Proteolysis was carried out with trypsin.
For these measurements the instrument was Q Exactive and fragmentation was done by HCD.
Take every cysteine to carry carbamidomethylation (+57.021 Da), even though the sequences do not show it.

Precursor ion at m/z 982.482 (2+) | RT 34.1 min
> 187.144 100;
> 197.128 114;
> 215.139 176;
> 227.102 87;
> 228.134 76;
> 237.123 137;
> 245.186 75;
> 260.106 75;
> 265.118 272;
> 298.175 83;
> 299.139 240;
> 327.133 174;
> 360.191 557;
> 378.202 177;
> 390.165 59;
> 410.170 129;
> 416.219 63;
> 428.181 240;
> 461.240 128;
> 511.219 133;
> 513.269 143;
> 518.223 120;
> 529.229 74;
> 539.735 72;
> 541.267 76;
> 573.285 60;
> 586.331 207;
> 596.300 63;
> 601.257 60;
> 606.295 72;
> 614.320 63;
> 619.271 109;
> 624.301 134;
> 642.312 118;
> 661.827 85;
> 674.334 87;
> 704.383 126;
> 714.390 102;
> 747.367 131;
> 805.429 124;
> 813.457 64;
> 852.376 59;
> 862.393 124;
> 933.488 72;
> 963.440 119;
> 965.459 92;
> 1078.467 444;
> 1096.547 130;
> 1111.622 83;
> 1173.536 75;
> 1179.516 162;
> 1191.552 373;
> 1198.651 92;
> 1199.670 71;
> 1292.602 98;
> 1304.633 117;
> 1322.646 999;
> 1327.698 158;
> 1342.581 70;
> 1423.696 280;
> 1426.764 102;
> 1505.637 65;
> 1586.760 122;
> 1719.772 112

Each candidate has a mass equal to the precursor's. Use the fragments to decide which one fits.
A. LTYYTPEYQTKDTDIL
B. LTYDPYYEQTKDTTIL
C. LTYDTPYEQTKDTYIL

The answer is A.

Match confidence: high, 99%
Peaks accounted for:
a2 187.14
b2-H2O 197.13
b2 215.14
int. PE 227.10
int. TY-CO 237.12
y2 245.19
int. TY 265.12
int. YY-CO 299.14
int. YY 327.13
b3-H2O 360.19
b3 378.20
int. PEY 390.17
int. TYY-H2O 410.17
int. TYY 428.18
a4 513.27
int. PEYQ 518.22
int. TYYT 529.23
b4 541.27
a5 614.32
int. PEYQT 619.27
b5-H2O 624.30
b5 642.31
y11++ 661.83
y6 704.38
int. PEYQTK 747.37
y7 805.43
y8 933.49
y9 1096.55
y11-H2O 1304.63
y11 1322.65
y12 1423.70
y13 1586.76
b14 1719.77